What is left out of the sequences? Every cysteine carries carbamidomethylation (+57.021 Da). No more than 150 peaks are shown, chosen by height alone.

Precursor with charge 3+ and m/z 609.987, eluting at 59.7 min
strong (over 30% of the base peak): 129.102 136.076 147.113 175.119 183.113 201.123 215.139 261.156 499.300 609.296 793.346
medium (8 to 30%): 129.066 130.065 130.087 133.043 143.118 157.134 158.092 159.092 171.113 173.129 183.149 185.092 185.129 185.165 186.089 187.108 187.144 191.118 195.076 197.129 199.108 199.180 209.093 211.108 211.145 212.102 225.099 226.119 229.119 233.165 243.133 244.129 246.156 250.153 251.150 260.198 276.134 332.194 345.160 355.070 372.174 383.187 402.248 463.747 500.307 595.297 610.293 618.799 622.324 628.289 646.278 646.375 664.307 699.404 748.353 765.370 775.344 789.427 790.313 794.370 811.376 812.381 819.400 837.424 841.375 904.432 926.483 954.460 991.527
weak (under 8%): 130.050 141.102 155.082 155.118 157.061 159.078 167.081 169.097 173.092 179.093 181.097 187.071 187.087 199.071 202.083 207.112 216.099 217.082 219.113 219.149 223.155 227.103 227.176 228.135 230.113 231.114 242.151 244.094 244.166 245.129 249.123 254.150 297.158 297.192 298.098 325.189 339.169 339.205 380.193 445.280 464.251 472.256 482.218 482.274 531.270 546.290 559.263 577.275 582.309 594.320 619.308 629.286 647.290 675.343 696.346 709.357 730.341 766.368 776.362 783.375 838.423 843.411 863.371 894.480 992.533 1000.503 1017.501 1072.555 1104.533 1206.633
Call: LEELHSQPTFFPGGLR
Conf.: high
Mods: none; Chemical formula: C84H126N22O24; Monoisotopic mass: 1826.9315 Da; Intensity explained: 21%; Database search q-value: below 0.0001; Source protein: Beta-1,3-galactosyltransferase 5 (B3GALT5, Q9Y2C3); Location: 257-272; Precursor neutral mass: 1826.939 Da
Ion assignments: 158.092: y1-NH3; 175.119: y1; 212.102: int. PGG; 215.139: a2; 228.135: int. GGL; 243.133: b2; 250.153: y5^2; 325.189: int. PGGL; 372.174: b3; 380.193: int. ELH; 402.248: y4; 482.274: y5-NH3; 499.300: y5; 500.307: y5 iso1; 595.297: y11-NH3^2; 622.324: b5; 646.375: y6; 709.357: b6; 819.400: b7-H2O; 837.424: b7; 838.423: b7 iso1; 894.480: y8; 991.527: y9; 992.533: y9 iso1; 1017.501: b9-H2O; 1206.633: y11

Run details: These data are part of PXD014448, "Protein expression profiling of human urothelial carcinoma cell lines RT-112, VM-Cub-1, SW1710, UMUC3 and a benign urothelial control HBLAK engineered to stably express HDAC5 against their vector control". Material from Homo sapiens was analysed. Sample conditions: strain: SW1710; material: cultured cells; genotype: empty vector control; health: urothelial carcinoma; medium: DMEM GlutaMAX with 10% fetal calf serum. Enzyme: trypsin. Precursors were fragmented using HCD; instrument: Q Exactive.